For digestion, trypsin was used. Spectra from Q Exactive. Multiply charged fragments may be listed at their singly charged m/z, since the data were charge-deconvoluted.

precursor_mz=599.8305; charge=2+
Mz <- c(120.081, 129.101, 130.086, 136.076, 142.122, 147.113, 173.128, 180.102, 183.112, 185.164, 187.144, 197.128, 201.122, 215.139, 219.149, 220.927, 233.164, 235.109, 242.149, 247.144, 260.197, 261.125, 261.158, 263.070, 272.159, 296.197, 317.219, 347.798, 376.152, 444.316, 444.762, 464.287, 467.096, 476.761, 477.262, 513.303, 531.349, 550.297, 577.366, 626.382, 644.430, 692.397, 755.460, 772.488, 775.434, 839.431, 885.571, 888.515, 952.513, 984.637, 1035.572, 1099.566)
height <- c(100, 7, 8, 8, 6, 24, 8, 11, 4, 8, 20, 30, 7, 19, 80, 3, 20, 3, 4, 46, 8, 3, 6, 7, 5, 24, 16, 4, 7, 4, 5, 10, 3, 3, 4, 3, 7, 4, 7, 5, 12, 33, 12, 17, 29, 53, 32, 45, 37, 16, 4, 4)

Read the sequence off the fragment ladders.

Given a precursor m/z of 599.8305 and a charge of 2+, the neutral mass equals 1197.646 Da.

Reading the y ions from the C-terminus, with water plus a proton (19.018) as the start:
y1 147.113: +128.095 = K
y2 260.197: +113.084 = L/I
y3 317.219: +57.022 = G
y4 464.287: +147.068 = F
y5 577.366: +113.079 = L/I
y6 692.397: +115.031 = D
y7 839.431: +147.034 = M(+15.99)
y8 952.513: +113.082 = L/I
Beyond the last y ion, up to the whole peptide (MH+): 246.14 = possibly F + V

What the steps support is <gap 246.14>LM[+15.9949]DLFGLK; they leave the rest open. Leu and Ile weigh the same, so both are written L.

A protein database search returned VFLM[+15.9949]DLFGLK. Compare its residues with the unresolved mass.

246.14: VF, 246.137 by calculation
The whole peptide comes to 1197.647 Da, against 1197.646 measured.

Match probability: 0.99
Interpreted peaks: y1 (147.113); y2 (260.197); y3 (317.219); y4 (464.287); y5 (577.366); y6 (692.397); y7 (839.431); y8 (952.513); y8 2+ (476.761); y9 2+ (550.297); b2 (247.144); y1-H2O (129.101); y1-NH3 (130.086); y7-CH4SO (775.434); y8-CH4SO (888.515); y8-CH4SO 2+ (444.762); a2 (219.149); internal FL-CO (233.164); internal LM[+15.9949] (261.125); internal FL (261.158); internal M[+15.9949]D (263.070); internal LM[+15.9949]D (376.152); imm. F (120.081); y8 2+ iso1 (477.262)